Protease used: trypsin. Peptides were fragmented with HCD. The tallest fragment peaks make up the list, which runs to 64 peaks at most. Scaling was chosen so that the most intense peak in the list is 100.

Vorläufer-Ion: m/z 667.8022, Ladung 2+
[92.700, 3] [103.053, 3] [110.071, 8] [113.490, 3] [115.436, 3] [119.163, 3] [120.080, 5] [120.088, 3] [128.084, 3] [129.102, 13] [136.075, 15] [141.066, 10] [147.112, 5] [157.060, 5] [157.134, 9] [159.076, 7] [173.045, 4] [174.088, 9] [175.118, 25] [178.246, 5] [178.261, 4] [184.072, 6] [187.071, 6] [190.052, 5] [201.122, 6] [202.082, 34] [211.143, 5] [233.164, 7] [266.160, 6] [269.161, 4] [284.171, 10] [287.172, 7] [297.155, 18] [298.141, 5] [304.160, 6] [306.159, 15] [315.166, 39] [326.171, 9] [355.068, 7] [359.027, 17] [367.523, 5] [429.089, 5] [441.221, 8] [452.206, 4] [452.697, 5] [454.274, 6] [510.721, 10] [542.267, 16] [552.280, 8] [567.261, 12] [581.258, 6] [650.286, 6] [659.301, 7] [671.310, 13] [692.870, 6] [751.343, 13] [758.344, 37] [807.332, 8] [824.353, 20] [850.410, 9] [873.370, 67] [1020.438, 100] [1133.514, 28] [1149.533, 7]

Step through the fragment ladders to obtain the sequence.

Precursor m/z 667.8022 at 2+ works out to 1333.590 Da neutral mass.

Reading the y ions from the C-terminus, with water plus a proton (19.018) as the start:
y1 175.118: +156.100 = R
y2 304.160: +129.042 = E
y3 441.221: +137.061 = H
y4 542.267: +101.046 = T
y5 671.310: +129.043 = E
y6 758.344: +87.034 = S
y7 873.370: +115.026 = D
y8 1020.438: +147.068 = F
y9 1133.514: +113.076 = L/I
Difference between MH+ and the last y ion: 201.08 = possibly N + S

We read the b series from the N-terminus, starting from a proton (1.007):
b2 202.082: +201.075 = possibly N + S
b3 315.166: +113.084 = L/I

These steps get as far as [gap 201.075]LFDSETHER, leaving the gaps open. L stands for leucine or isoleucine, which have the same mass.

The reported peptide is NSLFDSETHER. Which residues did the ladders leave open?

- NS: calculated 201.075, observed 201.075
Its calculated mass is 1333.590 Da, and the precursor gives 1333.590.

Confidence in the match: 99%
Ions assigned: y8 at 1020.438 | y7 at 873.370 | b3 at 315.166 | y6 at 758.344 | b2 at 202.082 | y9 at 1133.514 | y1 at 175.118 | b3-H2O at 297.155 | y4 at 542.267 | y5 at 671.310 | y9^2 at 567.261 | y8^2 at 510.721 | a2 at 174.088 | imm. H at 110.071 | y3 at 441.221 | a3 at 287.172 | internal SL at 201.122 | b2-H2O at 184.072 | y2 at 304.160 | b3-NH3 at 298.141 | imm. F at 120.080